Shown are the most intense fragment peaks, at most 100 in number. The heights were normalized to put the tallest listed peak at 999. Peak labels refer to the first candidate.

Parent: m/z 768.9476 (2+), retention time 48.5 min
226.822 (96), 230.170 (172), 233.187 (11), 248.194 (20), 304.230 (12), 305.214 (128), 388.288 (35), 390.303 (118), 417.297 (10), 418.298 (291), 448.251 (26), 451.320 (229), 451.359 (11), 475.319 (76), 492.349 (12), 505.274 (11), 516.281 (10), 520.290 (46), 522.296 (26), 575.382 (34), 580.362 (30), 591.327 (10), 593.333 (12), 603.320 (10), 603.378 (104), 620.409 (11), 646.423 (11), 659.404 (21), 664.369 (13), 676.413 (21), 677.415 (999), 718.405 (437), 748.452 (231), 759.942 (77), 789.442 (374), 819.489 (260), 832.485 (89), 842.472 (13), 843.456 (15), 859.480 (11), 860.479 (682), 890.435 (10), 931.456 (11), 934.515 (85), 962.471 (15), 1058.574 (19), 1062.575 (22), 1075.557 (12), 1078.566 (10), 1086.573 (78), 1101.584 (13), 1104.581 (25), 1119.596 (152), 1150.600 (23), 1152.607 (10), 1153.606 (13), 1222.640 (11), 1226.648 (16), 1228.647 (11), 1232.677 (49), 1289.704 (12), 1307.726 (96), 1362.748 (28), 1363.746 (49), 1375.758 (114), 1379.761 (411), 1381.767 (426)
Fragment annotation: y1 +K[TMTpro] 451.320; y2 +E 580.362; y3 +P 677.415; y4 +A 748.452; y5 +A 819.489; y6 +D 934.515; y7 +Q 1062.575; y8 +G 1119.596; b1 +[TMTpro]-L 418.298; b2 +G 475.319; b3 +Q 603.378; b4 +D 718.405; b5 +A 789.442; b6 +A 860.479; b8 +PE 1086.573; y3-H2O 659.404; y8-H2O 1101.584; b6-H2O 842.472; b6-NH3 843.456; a1 390.303; a3 575.382; a6 832.485; a8 1058.574; prec-H2O++ 759.942; tag ion 305.214
Putative peptide: [TMTpro]-LGQDAAPEK[TMTpro]
Reliability: confident, 99%
PTMs: a TMTpro tag on the N-terminus and a TMTpro tag on K9 | Calculated mass: 1535.8805 Da | Mass error: +0.1 ppm | Intensity explained: 70% | Cleavages seen: 8 of 8 | Observed mass: 1535.881 Da

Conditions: Protease for the digest: trypsin. Mass spectrometer: Orbitrap Fusion Lumos.